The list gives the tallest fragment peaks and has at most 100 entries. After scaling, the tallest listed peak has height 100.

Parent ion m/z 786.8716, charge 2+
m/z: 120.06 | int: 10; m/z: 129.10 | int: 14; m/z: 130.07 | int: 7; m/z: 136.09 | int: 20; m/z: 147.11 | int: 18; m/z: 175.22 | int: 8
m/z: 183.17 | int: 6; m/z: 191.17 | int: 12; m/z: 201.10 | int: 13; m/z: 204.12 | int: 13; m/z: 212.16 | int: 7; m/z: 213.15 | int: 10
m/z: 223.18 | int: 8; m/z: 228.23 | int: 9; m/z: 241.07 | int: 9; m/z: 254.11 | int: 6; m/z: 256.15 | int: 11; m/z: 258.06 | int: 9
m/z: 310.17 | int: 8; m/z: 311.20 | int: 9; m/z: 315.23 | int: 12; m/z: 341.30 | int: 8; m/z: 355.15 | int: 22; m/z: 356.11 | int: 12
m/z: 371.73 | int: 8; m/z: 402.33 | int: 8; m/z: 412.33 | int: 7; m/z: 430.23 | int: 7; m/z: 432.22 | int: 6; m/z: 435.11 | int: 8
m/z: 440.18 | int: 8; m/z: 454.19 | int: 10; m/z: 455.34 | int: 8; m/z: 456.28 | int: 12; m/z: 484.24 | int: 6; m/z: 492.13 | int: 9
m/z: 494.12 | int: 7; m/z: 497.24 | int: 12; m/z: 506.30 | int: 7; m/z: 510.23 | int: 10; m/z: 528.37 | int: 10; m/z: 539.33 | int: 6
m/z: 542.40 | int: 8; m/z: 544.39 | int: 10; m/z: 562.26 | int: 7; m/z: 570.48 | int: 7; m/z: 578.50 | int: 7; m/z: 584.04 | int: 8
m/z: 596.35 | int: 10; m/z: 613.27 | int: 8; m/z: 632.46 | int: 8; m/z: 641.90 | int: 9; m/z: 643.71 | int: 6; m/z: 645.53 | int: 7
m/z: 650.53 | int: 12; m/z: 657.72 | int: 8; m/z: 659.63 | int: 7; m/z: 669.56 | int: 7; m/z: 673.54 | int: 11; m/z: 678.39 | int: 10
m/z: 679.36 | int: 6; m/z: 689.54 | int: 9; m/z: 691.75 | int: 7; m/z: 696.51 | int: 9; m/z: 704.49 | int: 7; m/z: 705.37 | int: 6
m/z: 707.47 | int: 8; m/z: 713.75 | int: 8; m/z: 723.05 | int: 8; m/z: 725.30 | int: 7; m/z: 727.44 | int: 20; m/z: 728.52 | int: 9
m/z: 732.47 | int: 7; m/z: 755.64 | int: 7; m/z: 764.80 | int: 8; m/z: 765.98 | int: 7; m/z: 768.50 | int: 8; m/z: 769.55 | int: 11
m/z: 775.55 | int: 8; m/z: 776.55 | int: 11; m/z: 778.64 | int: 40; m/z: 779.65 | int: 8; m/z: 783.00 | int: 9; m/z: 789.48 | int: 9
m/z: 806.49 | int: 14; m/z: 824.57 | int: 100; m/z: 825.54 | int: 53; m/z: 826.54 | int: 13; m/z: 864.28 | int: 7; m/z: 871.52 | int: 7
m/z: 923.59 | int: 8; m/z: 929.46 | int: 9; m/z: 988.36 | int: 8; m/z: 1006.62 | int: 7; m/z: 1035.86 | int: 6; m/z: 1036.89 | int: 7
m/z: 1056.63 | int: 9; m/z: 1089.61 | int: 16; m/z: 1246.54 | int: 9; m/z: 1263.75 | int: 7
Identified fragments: {"147.11": "y1 +K", "315.23": "y3 +PA", "402.33": "y4 +S", "727.44": "y7 +PPM", "824.57": "y8 +P", "923.59": "y9 +V", "506.30": "b5", "650.53": "b7 +GS", "129.10": "y1-H2O", "613.27": "y6-NH3", "806.49": "y8-H2O", "632.46": "b7-H2O", "191.17": "a2", "201.10": "b2-H2O or y2-NH3", "120.06": "imm. F", "728.52": "y7 iso1", "825.54": "y8 iso1"}
Potential peptides:
- AFDGDGSVPPPMSPAK 0.90
Chemical formula: C69H105N17O23S
Theoretical neutral mass: 1571.7290 Da
Precursor mass error: -0.2 ppm
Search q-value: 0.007
From protein: IMC-associated protein 1 (TGME49_283510, S8F567)
Precursor neutral mass: 1571.729 Da
Stretches of unproven order: A1-D5, G6-S7, P10-M12, P14-A15

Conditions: The sample under study is from Toxoplasma gondii. Peptides were produced with trypsin as the protease. Spectra from Orbitrap Eclipse. Fragment masses are of low resolution, good to about 0.5 m/z.